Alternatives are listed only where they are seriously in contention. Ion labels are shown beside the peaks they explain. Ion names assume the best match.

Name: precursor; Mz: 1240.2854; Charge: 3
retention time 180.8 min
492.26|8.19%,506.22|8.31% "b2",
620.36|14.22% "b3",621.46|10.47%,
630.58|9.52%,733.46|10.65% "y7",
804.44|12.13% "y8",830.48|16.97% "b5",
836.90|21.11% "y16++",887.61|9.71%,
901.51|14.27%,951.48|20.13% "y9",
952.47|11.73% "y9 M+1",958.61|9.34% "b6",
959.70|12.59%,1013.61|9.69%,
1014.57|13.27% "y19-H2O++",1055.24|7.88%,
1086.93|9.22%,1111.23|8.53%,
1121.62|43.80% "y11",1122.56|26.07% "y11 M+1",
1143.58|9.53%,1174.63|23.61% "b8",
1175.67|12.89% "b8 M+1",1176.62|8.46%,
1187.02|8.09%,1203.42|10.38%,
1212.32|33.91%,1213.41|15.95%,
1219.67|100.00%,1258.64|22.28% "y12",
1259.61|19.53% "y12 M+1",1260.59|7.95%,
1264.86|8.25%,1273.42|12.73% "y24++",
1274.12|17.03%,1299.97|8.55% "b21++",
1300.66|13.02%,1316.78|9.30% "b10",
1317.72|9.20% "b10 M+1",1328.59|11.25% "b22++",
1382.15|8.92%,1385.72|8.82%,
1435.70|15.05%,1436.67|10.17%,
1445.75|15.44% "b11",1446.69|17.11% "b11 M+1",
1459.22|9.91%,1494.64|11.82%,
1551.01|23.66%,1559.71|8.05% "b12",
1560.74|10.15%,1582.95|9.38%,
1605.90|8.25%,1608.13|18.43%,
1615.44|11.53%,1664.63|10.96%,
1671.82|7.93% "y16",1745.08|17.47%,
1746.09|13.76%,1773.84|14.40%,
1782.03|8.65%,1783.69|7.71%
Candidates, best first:
- [+229.1629]-YLNPLQTDAAENNVC[+57.0215]DINSVHGLFATGTIEGR | 0.90
Modifications: a TMT 6/10/11-plex tag on the N-terminus and carbamidomethylation on C15
Elemental formula: C157[13C]4H253N44[15N]O54S
Error: +2.3 ppm
Bonds covered: 15 of 31
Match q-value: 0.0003
Source protein: Nucleolar protein 10 (NOL10, Q9BSC4)
Residues: 168-199
Precursor neutral mass: 3717.834 Da

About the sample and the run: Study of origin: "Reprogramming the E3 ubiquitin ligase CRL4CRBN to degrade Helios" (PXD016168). The biological material was derived from Homo sapiens. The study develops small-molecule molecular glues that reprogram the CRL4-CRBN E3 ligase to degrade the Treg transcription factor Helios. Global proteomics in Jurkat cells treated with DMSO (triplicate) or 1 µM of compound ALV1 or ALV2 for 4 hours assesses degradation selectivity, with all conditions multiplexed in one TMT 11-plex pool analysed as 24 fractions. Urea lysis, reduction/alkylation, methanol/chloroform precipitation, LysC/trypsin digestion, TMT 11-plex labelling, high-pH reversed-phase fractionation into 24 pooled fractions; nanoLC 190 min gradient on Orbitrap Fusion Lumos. Experimental condition: run type: fraction series; strain: Jurkat; material: cells; health: T-cell acute lymphoblastic leukemia cell line; time: 4 hours; tmt channels: vehicle (DMSO) x3, ALV1 1 µM, ALV2 1 µM; fraction: 3. Enzyme: trypsin. Instrument: Orbitrap Fusion Lumos; fragmentation: CID. Low-resolution MS/MS; allow 0.5 m/z on fragment masses.